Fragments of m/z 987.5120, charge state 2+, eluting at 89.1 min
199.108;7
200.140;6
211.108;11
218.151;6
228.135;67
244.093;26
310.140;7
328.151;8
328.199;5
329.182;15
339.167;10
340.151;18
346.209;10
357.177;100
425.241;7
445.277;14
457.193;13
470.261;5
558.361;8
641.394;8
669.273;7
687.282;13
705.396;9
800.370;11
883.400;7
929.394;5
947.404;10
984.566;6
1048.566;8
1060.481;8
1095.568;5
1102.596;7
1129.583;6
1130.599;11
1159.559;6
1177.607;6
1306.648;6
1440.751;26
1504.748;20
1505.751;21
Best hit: INELPTEETEIM[Oxidation]IVQAK - near certain, 99%
Elemental formula: C85H144N20O31S
Error: +3.4 ppm
Explained intensity: 84%
Cleavages seen: 11 of 16
Neutral mass: 1973.009 Da
Stretches of unproven order: I1-N2, P5-T6, T9-I11, A16-K17
Marked peaks: {"int. PT": 199.108, "a2": 200.140, "b2-NH3": 211.108, "y2": 218.151, "b2": 228.135, "int. NE": 244.093, "int. PTE-H2O": 310.140, "int. PTE": 328.151, "y3-H2O": 328.199, "a3": 329.182, "b3-H2O": 339.167, "b3-NH3": 340.151, "y3": 346.209, "b3": 357.177, "y4": 445.277, "int. PTEE": 457.193, "b4": 470.261, "y5": 558.361, "y6-CH4SO": 641.394, "int. PTEETE": 687.282, "y6": 705.396, "y9-CH4SO": 984.566, "y9": 1048.566, "y10": 1177.607, "y11": 1306.648, "y13-CH4SO": 1440.751, "y13": 1504.748, "y13 M+1": 1505.751}

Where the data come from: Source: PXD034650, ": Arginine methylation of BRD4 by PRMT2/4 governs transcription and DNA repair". The sample analysed here came from Homo sapiens. The proteins were cleaved with trypsin. Acquisition details: instrument Orbitrap Fusion Lumos, fragmentation HCD.